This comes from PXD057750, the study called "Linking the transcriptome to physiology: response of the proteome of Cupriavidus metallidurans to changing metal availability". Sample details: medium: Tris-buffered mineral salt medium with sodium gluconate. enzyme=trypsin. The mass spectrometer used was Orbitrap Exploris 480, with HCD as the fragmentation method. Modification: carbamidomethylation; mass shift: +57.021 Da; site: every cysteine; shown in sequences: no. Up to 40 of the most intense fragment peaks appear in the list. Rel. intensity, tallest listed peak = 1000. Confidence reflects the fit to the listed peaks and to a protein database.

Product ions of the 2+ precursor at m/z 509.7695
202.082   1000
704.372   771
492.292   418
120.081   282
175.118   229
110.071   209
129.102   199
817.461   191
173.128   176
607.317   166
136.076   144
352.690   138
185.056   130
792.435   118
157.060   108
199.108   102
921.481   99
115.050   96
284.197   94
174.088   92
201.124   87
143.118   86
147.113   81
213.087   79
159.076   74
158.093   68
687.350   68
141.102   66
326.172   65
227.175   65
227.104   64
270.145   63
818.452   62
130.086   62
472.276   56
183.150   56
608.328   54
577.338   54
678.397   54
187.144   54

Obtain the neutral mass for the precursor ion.
(m/z − 1.00728) × 2 = 1017.524 Da.

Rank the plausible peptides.
SNLPDLGFR (confidence 99%)

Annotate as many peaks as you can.
120.081 imm F
158.093 y1-NH3
174.088 a2
175.118 y1
185.056 b2-NH3
202.082 b2
213.087 internal PD
326.172 internal LPD
352.690 y6^2
492.292 y4
607.317 y5
687.350 y6-NH3
704.372 y6
817.461 y7

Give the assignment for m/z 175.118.
Assignment for m/z 175.118: y1, i.e. the last residue (R), charge 1+.